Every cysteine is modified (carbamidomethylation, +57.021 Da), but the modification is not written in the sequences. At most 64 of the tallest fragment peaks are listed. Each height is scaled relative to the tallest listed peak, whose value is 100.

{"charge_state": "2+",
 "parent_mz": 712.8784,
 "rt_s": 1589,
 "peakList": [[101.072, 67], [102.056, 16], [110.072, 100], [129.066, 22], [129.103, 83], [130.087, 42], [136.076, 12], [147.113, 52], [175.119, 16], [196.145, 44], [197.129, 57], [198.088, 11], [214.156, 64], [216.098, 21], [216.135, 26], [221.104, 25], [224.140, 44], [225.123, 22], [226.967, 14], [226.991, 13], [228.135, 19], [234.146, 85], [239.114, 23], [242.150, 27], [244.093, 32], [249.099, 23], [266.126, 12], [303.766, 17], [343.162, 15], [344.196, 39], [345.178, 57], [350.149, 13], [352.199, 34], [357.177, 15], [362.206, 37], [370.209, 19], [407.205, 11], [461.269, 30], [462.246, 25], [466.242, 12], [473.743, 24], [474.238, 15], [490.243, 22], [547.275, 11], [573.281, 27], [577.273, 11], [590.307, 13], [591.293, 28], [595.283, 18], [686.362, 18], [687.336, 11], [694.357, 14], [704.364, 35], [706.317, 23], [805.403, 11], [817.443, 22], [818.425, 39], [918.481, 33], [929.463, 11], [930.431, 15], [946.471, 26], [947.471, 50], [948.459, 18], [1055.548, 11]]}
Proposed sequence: QLQHTLNEVQSK
Conf.: 99%
Other candidates: n/a
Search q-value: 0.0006 | Neutral mass: 1423.742 Da | Order not fixed by the main ion series: Q1-L2
Identified fragments: 110.072 imm(H); 234.146 y2; 129.103 y1-H2O; 101.072 a1; 214.156 a2; 345.178 y3-NH3; 147.113 y1; 947.471 b8-NH3; 224.140 b2-H2O; 130.087 y1-NH3; 344.196 y3-H2O; 818.425 b7-NH3; 362.206 y3; 704.364 y6; 352.199 b3-H2O; 918.481 y8; 244.093 int(NE); 461.269 y4; 591.293 b5-NH3; 573.281 y5-NH3; 242.150 b2; 216.135 y2-H2O; 946.471 b8-H2O; 221.104 int(HT-H2O); 473.743 b8-H2O^2; 239.114 int(HT); 817.443 y7; 490.243 b4-NH3; 225.123 b2-NH3; 216.098 int(QS); 370.209 b3; 228.135 int(LN); 102.056 imm(E); 357.177 int(LNE); 474.238 b8-NH3^2; 343.162 int(NEV); 590.307 y5; 266.126 int(QH); 466.242 int(HTLN); 687.336 y6-NH3; 1055.548 y9; 198.088 int(QS-H2O)

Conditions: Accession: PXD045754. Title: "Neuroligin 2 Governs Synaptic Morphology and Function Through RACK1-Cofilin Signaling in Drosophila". Source organism: Drosophila melanogaster. Experimental condition: extract: affinity pull-down. Digestion enzyme: trypsin. Instrument: Q Exactive, HCD.